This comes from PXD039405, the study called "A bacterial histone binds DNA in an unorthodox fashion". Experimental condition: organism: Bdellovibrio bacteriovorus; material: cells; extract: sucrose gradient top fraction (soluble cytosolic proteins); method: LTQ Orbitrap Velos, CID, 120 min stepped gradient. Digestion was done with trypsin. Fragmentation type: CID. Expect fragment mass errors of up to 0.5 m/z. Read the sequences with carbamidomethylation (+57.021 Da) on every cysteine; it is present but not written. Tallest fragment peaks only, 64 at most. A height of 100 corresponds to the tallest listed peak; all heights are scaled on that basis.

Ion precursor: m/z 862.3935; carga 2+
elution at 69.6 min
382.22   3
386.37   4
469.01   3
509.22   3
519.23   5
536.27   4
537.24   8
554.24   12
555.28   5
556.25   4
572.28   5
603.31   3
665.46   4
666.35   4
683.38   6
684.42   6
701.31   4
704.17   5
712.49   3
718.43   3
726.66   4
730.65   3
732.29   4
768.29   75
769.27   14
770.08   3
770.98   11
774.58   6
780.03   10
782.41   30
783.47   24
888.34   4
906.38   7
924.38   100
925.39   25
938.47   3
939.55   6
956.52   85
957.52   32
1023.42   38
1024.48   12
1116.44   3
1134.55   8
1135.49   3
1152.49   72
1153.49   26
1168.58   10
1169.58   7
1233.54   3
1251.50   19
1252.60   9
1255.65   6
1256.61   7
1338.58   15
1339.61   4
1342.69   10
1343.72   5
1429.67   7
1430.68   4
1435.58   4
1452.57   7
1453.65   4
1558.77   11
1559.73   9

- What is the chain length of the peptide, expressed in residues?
  Residues: 16.

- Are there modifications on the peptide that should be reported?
  Yes. Modification entry: oxidation on M16.

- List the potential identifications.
  GTLNSVEVRPDSSSEM(ox)
Est. probability: 99%

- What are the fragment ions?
  382.22 (y3) | 469.01 (y4) | 554.24 (b6-H2O) | 572.28 (b6) | 683.38 (b7-H2O) | 701.31 (b7) | 768.29 (y7) | 769.27 (y7 iso1) | 770.98 (b15-H2O^2) | 780.03 (b15^2) | 782.41 (b8-H2O) | 906.38 (y8-H2O) | 924.38 (y8) | 925.39 (y8 iso1) | 938.47 (b9-H2O) | 939.55 (b9-NH3) | 956.52 (b9) | 957.52 (b9 iso1) | 1023.42 (y9) | 1024.48 (y9 iso1) | 1134.55 (y10-H2O) | 1152.49 (y10) | 1153.49 (y10 iso1) | 1168.58 (b11) | 1169.58 (b11 iso1) | 1233.54 (y11-H2O) | 1251.50 (y11) | 1252.60 (y11 iso1) | 1255.65 (b12) | 1338.58 (y12) | 1339.61 (y12 iso1) | 1342.69 (b13) | 1343.72 (b13 iso1) | 1429.67 (b14) | 1430.68 (b14 iso1) | 1435.58 (y13-NH3) | 1452.57 (y13) | 1453.65 (y13 iso1) | 1558.77 (b15) | 1559.73 (b15 iso1)

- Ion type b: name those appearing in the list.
  b6, b7, b9, b11, b12, b13, b14 and b15.

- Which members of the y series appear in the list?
  y3, y4, y7, y8, y9, y10, y11, y12 and y13.

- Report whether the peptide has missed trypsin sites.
  No site was missed.

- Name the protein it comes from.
  Elongation factor G 1 (fusA1, Q6MJ13, Bdellovibrio bacteriovorus), residues 571 to 586.